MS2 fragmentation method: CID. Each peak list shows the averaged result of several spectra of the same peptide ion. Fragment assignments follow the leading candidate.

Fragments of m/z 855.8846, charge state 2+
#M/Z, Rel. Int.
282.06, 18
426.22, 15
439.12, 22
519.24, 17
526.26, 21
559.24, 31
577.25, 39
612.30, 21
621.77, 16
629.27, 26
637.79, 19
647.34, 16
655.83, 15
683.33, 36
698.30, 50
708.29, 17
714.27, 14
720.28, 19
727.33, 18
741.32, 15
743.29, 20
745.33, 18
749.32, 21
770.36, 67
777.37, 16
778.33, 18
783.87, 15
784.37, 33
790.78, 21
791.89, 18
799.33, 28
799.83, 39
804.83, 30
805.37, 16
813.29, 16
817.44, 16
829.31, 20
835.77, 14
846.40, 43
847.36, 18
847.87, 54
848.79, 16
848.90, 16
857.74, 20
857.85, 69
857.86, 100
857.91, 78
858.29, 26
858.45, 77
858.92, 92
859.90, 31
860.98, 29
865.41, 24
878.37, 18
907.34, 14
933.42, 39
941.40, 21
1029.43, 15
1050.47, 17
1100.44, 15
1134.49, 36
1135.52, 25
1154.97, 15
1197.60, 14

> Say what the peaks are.
y(3) 426.22
y(4) 612.30
y(5) 683.33
y(6) 770.36
y(7) 933.42
y(9) 1134.49
y(11)(2+) 698.30
y(13)(2+) 799.33
b(5) 577.25
b(7) 778.33
b(8) 941.40
y(8)-H2O 1029.43
b(5)-H2O 559.24
precursor-NH3(2+) 847.36
y(13)(2+) 13C 799.83

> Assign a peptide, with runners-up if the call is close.
  ISDNFSNYSAWHNR: high

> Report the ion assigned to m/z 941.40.
m/z: 941.40 | Ion: b(8) | Description: the first 8 residues (ISDNFSNY), charge 1+